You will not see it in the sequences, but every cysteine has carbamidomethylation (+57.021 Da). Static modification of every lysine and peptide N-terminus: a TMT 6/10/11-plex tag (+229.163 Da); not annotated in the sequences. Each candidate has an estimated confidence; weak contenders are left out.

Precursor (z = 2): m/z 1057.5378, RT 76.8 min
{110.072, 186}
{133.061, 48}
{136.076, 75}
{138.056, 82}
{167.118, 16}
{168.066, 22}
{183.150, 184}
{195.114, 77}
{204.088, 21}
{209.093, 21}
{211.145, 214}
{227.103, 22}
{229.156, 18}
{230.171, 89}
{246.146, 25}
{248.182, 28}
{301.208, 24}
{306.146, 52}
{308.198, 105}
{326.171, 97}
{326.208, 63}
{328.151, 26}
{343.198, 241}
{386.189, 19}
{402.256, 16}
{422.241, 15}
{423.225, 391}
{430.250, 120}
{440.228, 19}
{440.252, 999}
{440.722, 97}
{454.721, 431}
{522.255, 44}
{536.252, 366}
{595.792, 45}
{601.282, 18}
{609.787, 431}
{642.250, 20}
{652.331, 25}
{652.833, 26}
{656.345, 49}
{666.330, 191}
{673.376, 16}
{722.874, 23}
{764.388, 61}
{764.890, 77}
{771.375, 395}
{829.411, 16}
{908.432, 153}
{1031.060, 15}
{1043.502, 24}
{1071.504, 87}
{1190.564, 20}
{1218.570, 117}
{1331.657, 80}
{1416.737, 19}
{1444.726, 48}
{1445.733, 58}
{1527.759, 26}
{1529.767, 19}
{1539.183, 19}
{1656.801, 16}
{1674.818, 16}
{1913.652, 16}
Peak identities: y1 (133.06); y2 (246.15); y3 (343.20); y4 (440.25); b1 (301.21); b2 (430.25); b4 (656.35); b5 (771.38); b6 (908.43); b7 (1071.50); b8 (1218.57); b8++ (609.79); b9 (1331.66); b9++ (666.33); b10 (1444.73); b10++ (722.87); b12 (1674.82); y3-NH3 (326.17); y4-H2O (422.24); y4-NH3 (423.23); y6-H2O (652.33); b11-H2O (1527.76); b11-H2O++ (764.39); b12-H2O (1656.80); a2 (402.26); a7 (1043.50); a8 (1190.56); a10 (1416.74); int. PP-CO (167.12); int. PL-CO (183.15); int. PP (195.11); int. EP-H2O (209.09); int. PL (211.15); int. EP (227.10); int. PPL (308.20); int. TEP (328.15); int. PEDHY (642.25); imm(H) (110.07); imm(Y) (136.08); tag ion (230.17); b11-H2O++ iso1 (764.89); b10 iso1 (1445.73)
Assignment: AEPEDHYFLLTEPPLN
Estimated confidence: 0.99
PTMs: only the fixed ones
Backbone bonds with an ion: 13 of 15
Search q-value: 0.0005

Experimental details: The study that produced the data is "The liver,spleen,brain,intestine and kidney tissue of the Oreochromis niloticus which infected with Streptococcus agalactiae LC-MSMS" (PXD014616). The sample under study is from Oreochromis niloticus niloticus. The sample: fraction: 5. Enzymatic digestion was performed using trypsin. Instrument and fragmentation method: Q Exactive, HCD.